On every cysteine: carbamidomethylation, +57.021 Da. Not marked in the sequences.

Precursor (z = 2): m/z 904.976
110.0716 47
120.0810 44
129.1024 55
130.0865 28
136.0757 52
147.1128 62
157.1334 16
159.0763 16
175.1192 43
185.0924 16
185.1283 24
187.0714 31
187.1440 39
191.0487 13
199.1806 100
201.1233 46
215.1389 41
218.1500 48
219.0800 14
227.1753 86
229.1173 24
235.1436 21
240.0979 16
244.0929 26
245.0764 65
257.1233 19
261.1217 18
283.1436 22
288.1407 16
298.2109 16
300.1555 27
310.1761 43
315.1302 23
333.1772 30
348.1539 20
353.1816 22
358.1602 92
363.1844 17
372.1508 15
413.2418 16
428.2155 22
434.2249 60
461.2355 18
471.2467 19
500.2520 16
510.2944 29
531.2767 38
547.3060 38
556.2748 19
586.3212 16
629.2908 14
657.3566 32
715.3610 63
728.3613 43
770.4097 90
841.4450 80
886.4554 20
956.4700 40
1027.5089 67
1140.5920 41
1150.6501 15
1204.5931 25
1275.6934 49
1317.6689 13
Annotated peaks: 129.1024: y1-H2O; 130.0865: y1-NH3; 136.0757: imm Y; 147.1128: y1; 199.1806: a2; 227.1753: b2; 298.2109: b3; 300.1555: internal LAD; 310.1761: y2; 315.1302: internal ADQ; 348.1539: internal PYS; 372.1508: internal DQQ; 413.2418: b4; 428.2155: internal LADQ; 461.2355: internal PYSL; 510.2944: y4; 770.4097: y6; 841.4450: y7; 956.4700: y8; 1027.5089: y9; 1140.5920: y10
Plausible peptides:
#1 LLADQQLADAPYSLYK | 99%
Modifications: none | Formula: C83H129N19O26 | Calculated monoisotopic mass: 1807.9356 Da | Cleavages seen: 11 of 15 | Protein match: non-specific serine/threonine protein kinase (LOC118278394, A0A9R0E5W6) | Location: 1564-1579 | Taxon: Spodoptera frugiperda | Measured neutral mass: 1807.937 Da | Residues whose order the peaks leave open: P11-Y12, S13-L14

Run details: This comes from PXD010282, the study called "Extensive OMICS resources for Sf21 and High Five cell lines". The study covers Spodoptera frugiperda and Trichoplusia ni. The digesting enzyme was trypsin. These are deconvoluted peaks, so an ion of higher charge, the precursor included, can appear at its 1+ m/z.